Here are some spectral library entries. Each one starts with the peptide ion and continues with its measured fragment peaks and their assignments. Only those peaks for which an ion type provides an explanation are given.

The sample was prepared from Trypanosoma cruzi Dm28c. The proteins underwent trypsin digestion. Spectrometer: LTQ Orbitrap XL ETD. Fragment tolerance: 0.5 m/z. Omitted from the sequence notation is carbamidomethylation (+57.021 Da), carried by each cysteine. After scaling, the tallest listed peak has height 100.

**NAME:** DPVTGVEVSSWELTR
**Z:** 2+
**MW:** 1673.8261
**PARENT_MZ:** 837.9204
# mz|int (%)|label
569.28|35.1|b6
682.59|26.9|y12²⁺
698.45|45.1|b7
704.44|27.5|y5
780.57|21.9|y14²⁺
791.39|46.0|y6
797.52|63.8|b8
798.59|40.4|b8 M+1
878.49|100.0|y7
879.50|29.4|y7 M+1
977.60|62.0|y8
978.65|43.7|y8 M+1
1088.63|24.7|y9-H2O
1106.61|76.5|y9
1107.56|47.7|y9 M+1
1262.64|60.0|y11
1363.70|40.5|y12
END
Confidence: 99%

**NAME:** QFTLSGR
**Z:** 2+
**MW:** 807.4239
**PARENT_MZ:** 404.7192
# mz|int (%)|label
175.15|5.2|y1
232.13|24.3|y2
248.12|4.9|a2
258.10|30.6|b2-H2O
267.24|8.2|y5²⁺
276.15|9.2|b2
319.18|100.0|y3
359.24|10.3|b3-H2O
360.17|27.1|b3-NH3
361.25|4.5|b3-NH3 M+1
414.27|3.4|y4-H2O
432.27|30.2|y4
433.30|3.9|y4 M+1
472.18|7.6|b4-H2O
473.22|21.2|b4-NH3
474.33|5.0|b4-NH3 M+1
533.31|96.9|y5
534.31|17.9|y5 M+1
560.28|12.2|b5-NH3
END
Confidence: 99%

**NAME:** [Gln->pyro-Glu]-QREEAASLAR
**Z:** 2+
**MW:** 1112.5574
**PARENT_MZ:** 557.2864
# mz|int (%)|label
175.05|21.5|y1
251.21|13.1|b2-NH3
268.15|33.3|b2
359.31|15.0|y3 or y7²⁺
369.24|12.9|a3
380.25|20.8|b3-NH3
397.26|16.3|b3
429.29|10.3|y4-NH3
446.33|57.0|y4
447.25|20.5|y4 M+1
517.36|81.3|y5
518.46|21.8|y5 M+1
526.30|44.6|b4
588.36|100.0|y6
589.41|25.1|y6 M+1
597.32|15.4|b5
668.33|16.5|b6
699.44|10.0|y7-H2O
717.43|41.1|y7
718.43|17.3|y7 M+1
737.34|20.1|b7-H2O
755.35|26.4|b7
756.35|11.9|b7 M+1
846.47|44.8|y8
847.47|17.2|y8 M+1
868.40|36.9|b8
869.43|13.8|b8 M+1
939.46|41.2|b9
940.48|18.6|b9 M+1
END
Confidence: 99%